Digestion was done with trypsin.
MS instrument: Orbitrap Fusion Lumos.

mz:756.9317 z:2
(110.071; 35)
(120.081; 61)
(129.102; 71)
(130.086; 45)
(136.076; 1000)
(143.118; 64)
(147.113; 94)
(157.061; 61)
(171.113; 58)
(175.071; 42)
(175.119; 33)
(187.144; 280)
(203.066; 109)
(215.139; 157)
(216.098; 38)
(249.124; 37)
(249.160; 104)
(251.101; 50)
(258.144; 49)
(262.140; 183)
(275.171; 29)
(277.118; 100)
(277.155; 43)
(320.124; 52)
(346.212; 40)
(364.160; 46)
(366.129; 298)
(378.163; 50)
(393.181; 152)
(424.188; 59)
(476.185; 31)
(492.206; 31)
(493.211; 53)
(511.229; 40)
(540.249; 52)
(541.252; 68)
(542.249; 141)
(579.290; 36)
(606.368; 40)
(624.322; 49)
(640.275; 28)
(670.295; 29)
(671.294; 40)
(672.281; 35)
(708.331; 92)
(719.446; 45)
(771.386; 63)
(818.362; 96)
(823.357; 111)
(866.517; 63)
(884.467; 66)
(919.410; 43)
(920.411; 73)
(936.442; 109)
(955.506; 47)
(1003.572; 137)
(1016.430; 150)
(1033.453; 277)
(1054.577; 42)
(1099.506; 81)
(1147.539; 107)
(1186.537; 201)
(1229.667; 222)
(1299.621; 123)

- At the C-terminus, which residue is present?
  Lysine (K).

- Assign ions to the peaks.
  - 147.113: y1 +K
- 275.171: y2 +Q
- 346.212: y3 +A
- 719.446: y6 +LFL
- 866.517: y7 +F
- 1003.572: y8 +H
- 1229.667: y10 +PE
- 171.113: b2 +GL
- 1054.577: b9
- 129.102: y1-H2O
- 130.086: y1-NH3
- 258.144: y2-NH3
- 143.118: a2
- 110.071: H immonium
- 120.081: F immonium

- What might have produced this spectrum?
  GLLPEHFLFLAQK
Confidence: very strong

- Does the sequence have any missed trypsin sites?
  None were missed.

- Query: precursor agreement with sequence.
  Error in ppm: -0.8 (calculated m/z 756.9323).

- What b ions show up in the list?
  b2 and b9.